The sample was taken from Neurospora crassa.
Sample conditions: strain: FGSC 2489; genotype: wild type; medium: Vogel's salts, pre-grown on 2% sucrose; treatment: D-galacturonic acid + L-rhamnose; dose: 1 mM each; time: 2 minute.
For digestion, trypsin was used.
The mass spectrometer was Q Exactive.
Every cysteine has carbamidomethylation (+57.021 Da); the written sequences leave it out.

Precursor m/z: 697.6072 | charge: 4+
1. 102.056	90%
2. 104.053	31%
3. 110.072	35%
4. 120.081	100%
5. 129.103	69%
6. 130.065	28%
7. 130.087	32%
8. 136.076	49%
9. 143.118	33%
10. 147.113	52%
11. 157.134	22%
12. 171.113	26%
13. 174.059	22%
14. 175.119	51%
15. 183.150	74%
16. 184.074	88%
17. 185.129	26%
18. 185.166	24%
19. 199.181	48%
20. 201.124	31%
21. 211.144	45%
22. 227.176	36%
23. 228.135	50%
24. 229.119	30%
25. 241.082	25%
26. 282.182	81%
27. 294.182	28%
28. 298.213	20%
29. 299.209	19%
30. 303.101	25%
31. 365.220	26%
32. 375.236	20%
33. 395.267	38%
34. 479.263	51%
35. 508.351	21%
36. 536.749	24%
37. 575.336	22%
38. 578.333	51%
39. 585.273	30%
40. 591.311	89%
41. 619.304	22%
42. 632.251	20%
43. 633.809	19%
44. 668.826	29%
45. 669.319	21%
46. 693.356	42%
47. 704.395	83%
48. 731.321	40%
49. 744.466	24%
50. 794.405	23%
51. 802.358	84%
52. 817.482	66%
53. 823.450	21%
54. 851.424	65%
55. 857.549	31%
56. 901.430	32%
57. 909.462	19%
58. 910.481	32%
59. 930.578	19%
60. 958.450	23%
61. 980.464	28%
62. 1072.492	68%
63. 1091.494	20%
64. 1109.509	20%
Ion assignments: 147.113 = y1 +K; 294.182 = y2 +F; 365.220 = y3 +A; 479.263 = y4 +N; 578.333 = y5 +V; 693.356 = y6 +D; 794.405 = y7 +T; 851.424 = y8 +G; 980.464 = y9 +E; 1109.509 = y10 +E; 632.251 = b6; 731.321 = b7 +V; 802.358 = b8 +A; 901.430 = b9 +V; 958.450 = b10 +G; 1072.492 = b11 +N; 536.749 = b11²⁺; 585.273 = b12²⁺ +P; 129.103 = y1-H2O; 130.087 = y1-NH3; 1091.494 = y10-H2O; 668.826 = b14-NH3²⁺; 228.135 = int. AVG; 282.182 = int. PIA; 298.213 = int. IAI; 395.267 = int. PIAI; 508.351 = int. PIAIL; 102.056 = imm(E); 120.081 = imm(F)
First choice: DSGEKDVAVGNPIAILVEEGTDVNAFK (near certain)
PTMs: none | Monoisotopic mass: 2786.3974 Da | Backbone bonds with an ion: 17 of 26 | Source protein: Dihydrolipoyllysine-residue acetyltransferase component of pyruvate dehydrogenase complex, mitochondrial (mrp-3, P20285) | Species: Neurospora crassa